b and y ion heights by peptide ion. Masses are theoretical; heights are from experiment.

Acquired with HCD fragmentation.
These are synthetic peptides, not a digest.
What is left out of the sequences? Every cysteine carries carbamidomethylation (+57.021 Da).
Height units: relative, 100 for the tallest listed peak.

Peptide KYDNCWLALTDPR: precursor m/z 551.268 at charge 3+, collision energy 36
175.1190  9 = y1
272.1717  100 = y2
292.1656  1 = b2
407.1925  2 = b3
434.1763  1 = b6²⁺
486.2691  1 = y8²⁺
488.2463  5 = y4
521.2354  1 = b4
601.3304  6 = y5
672.3675  15 = y6
681.2661  9 = b5
785.4516  4 = y7
867.3454  6 = b6
980.4294  1 = b7
1051.4666  1 = b8

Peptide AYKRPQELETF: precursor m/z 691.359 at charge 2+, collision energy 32
166.0863  77 = y1
235.1077  18 = b2
267.1339  100 = y2
372.7112  5 = b6²⁺
437.2325  14 = b7²⁺
493.7745  36 = b8²⁺
519.3038  36 = b4
558.2958  49 = b9²⁺
574.3090  8 = y9²⁺
608.8196  51 = b10²⁺
744.4152  17 = b6
873.4577  65 = b7
986.5418  53 = b8
1019.5156  14 = y8
1115.5844  95 = b9
1147.6106  16 = y9

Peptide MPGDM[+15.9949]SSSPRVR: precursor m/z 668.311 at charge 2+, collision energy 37
175.1190  100 = y1
229.1005  15 = b2
401.1489  21 = b4
468.2400  56 = y8²⁺
527.3412  14 = y4
602.7906  48 = y11²⁺
701.4053  20 = y6
788.4373  12 = y7

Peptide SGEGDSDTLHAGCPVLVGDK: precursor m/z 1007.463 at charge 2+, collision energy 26
147.1128  12 = y1
262.1397  11 = y2
274.1034  2 = b3
319.1612  100 = y3
418.2296  51 = y4
446.1518  8 = b5
531.3137  43 = y5
576.7952  3 = y11²⁺
633.3372  2 = y12²⁺
648.2108  21 = b7
683.8610  10 = y13²⁺
727.4349  52 = y7
741.3745  6 = y14²⁺
742.3095  22 = b15²⁺
749.2584  11 = b8
784.8905  74 = y15²⁺
798.8516  19 = b16²⁺
842.4040  4 = y16²⁺
848.3858  23 = b17²⁺
862.3425  24 = b9
870.9147  49 = y17²⁺
887.4655  13 = y8
934.4100  26 = b19²⁺
935.4360  17 = y18²⁺
944.4870  77 = y9
963.9467  2 = y19²⁺
999.4014  64 = b10
1015.5241  78 = y10
1070.4385  58 = b11
1127.4600  10 = b12
1152.5830  83 = y11
1265.6671  19 = y12
1287.4906  35 = b13
1366.7147  21 = y13
1483.6118  23 = b15
1596.6959  11 = b16
1695.7643  24 = b17

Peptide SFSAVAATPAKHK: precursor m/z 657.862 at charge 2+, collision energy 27
147.1128  7 = y1
235.1077  20 = b2
284.1717  17 = y2
322.1397  14 = b3
393.1768  30 = b4
412.2667  3 = y3
461.7771  9 = y9²⁺
492.2453  18 = b5
497.2956  11 = y10²⁺
540.8116  37 = y11²⁺
563.2824  8 = b6
580.3566  36 = y5
584.8091  4 = b12²⁺
614.3458  3 = y12²⁺
634.3195  5 = b7
681.4042  30 = y6
735.3672  5 = b8
752.4413  46 = y7
823.4785  100 = y8
922.5469  33 = y9
993.5840  10 = y10
1031.5520  2 = b11
1080.6160  20 = y11
1168.6110  2 = b12

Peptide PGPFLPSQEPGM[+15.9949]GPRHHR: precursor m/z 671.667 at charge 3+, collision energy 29
155.0815  5 = b2
175.1190  7 = y1
399.2027  12 = b4
512.2867  16 = b5
530.7645  9 = y9²⁺
595.2858  4 = y10²⁺
659.3151  4 = y11²⁺
702.8311  5 = y12²⁺
751.3575  100 = y13²⁺
807.8995  13 = y14²⁺
881.4337  5 = y15²⁺
929.9601  2 = y16²⁺
958.4708  9 = y17²⁺

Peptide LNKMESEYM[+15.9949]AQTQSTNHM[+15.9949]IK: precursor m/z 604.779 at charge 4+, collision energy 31
147.1128  26 = y1
228.1343  17 = b2
260.1969  6 = y2
356.2292  5 = b3
407.2323  13 = y3
423.7105  15 = y7²⁺
474.5552  4 = y12³⁺
487.2697  4 = b4
498.2288  4 = b8²⁺
538.2637  51 = y9²⁺
544.2912  17 = y4
602.2930  26 = y10²⁺
616.3123  15 = b5
637.8115  100 = y11²⁺
658.3341  12 = y5
711.3292  44 = y12²⁺
730.3272  5 = y18³⁺
759.3818  19 = y6
768.3416  14 = y19³⁺
792.8609  18 = y13²⁺
832.3869  33 = b7
846.4138  51 = y7
974.4724  16 = y8
995.4503  12 = b8
1075.5200  30 = y9

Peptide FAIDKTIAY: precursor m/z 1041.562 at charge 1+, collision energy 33
182.0812  1 = y1
219.1128  52 = b2
253.1183  4 = y2
332.1969  18 = b3
447.2238  37 = b4
467.2500  2 = y4
575.3188  32 = b5
595.3450  13 = y5
676.3665  100 = b6
710.3719  9 = y6
789.4505  25 = b7
823.4560  2 = y7
860.4876  24 = b8